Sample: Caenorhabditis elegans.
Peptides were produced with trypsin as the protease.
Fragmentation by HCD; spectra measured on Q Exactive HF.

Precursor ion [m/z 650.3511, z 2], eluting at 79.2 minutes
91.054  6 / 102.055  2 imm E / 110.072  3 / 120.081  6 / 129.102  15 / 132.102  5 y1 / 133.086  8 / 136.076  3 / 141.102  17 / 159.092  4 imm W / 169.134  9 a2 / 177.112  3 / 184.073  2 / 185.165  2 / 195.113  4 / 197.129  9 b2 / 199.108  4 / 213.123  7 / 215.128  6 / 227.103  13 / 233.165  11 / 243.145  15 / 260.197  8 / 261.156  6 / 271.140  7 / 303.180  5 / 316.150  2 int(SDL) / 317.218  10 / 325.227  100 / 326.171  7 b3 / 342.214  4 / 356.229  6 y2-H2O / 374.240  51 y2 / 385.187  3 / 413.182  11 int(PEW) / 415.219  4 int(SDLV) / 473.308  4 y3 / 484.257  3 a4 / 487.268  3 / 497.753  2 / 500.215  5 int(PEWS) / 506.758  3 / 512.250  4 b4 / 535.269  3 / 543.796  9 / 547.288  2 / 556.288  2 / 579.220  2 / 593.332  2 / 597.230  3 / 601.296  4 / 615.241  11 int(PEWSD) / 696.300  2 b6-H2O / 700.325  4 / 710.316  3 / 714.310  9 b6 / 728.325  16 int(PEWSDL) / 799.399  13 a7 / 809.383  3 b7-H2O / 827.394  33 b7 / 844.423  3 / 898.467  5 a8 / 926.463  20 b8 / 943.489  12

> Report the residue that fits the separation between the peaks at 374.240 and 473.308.
The difference is 99.068, which corresponds to valine (V), residue mass 99.068.

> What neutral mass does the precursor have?
Evaluating 2 × (m/z − 1.00728) gives 1298.688 Da.

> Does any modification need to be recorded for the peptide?
Yes, namely a diglycine remnant of ubiquitin on K9.

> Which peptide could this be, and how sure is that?
VPEWSDLVK(gg)L, near certain, 99%